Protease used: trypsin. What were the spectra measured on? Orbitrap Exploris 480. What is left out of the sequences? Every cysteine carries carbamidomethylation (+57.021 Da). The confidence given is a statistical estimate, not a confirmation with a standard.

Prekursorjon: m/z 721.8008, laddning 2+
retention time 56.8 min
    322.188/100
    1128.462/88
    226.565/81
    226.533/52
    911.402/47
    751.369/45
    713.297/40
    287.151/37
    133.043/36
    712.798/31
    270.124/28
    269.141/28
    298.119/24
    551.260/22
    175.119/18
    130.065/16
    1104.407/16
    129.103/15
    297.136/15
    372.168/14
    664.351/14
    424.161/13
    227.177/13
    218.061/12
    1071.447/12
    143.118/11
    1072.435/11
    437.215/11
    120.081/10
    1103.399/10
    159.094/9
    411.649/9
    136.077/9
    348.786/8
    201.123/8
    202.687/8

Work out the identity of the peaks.
175.119 -> y1, 322.188 -> y2, 437.215 -> y3, 551.260 -> y4, 664.351 -> y5, 751.369 -> y6, 911.402 -> y7, 1071.447 -> y8, 1128.462 -> y9, 372.168 -> b3, 297.136 -> b2-H2O, 298.119 -> b2-NH3, 1103.399 -> b9-H2O, 1104.407 -> b9-NH3, 287.151 -> a2, 712.798 -> parent-H2O 2+, 713.297 -> parent-NH3 2+, 201.123 -> internal SL, 218.061 -> internal GC, 120.081 -> Imm-F, 133.043 -> Imm-C(cam), 159.094 -> Imm-W

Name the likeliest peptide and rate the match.
- QWGCCSLNDFR (prob. 99%)